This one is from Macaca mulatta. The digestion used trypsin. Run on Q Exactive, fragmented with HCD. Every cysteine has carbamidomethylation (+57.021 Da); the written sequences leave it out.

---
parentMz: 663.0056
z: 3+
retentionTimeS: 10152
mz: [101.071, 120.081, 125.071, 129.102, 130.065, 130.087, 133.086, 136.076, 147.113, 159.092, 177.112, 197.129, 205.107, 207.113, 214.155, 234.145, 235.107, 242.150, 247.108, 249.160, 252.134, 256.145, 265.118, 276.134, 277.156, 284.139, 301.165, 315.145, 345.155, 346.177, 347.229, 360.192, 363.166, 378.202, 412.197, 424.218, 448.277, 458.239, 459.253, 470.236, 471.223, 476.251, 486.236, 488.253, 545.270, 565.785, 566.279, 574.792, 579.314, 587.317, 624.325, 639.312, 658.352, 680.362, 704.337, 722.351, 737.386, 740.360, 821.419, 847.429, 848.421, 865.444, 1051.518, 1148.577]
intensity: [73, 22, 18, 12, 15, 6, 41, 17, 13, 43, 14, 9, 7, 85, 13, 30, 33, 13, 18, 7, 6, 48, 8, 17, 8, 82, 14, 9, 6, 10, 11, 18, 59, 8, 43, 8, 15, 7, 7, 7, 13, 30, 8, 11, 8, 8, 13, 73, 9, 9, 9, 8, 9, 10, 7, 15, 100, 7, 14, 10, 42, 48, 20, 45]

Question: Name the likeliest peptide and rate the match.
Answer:
1. SFQIYTVPWQGTMTLSK, very high

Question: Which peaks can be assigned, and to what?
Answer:
- y1, 147.113
- y2, 234.145
- y3, 347.229
- y4, 448.277
- y5, 579.314
- y6, 680.362
- y7, 737.386
- y8, 865.444
- y9, 1051.518
- y10, 1148.577
- y10++, 574.792
- y11++, 624.325
- b2, 235.107
- b3, 363.166
- b4, 476.251
- b5, 639.312
- b6, 740.360
- y1-H2O, 129.102
- y1-NH3, 130.087
- y7-H2O++, 360.192
- y8-H2O, 847.429
- y8-NH3, 848.421
- y8-H2O++, 424.218
- y10-H2O++, 565.785
- y10-NH3++, 566.279
- b3-H2O, 345.155
- b4-H2O, 458.239
- b6-H2O, 722.351
- b7-H2O, 821.419
- a2, 207.113
- int(VP), 197.129
- int(QI-CO), 214.155
- int(QI), 242.150
- int(YT-H2O), 247.108
- int(IY-CO), 249.160
- int(PW-CO), 256.145
- int(YT), 265.118
- int(FQ), 276.134
- int(IY), 277.156
- int(PW), 284.139
- int(WQ), 315.145
- int(MTL), 346.177
- int(IYT), 378.202
- int(PWQ), 412.197
- immonium Q, 101.071
- immonium F, 120.081
- immonium Y, 136.076
- immonium W, 159.092

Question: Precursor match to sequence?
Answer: The error is +1.5 ppm, given a calculated m/z of 663.0046.

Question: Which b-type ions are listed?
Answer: b2, b3, b4, b5 and b6.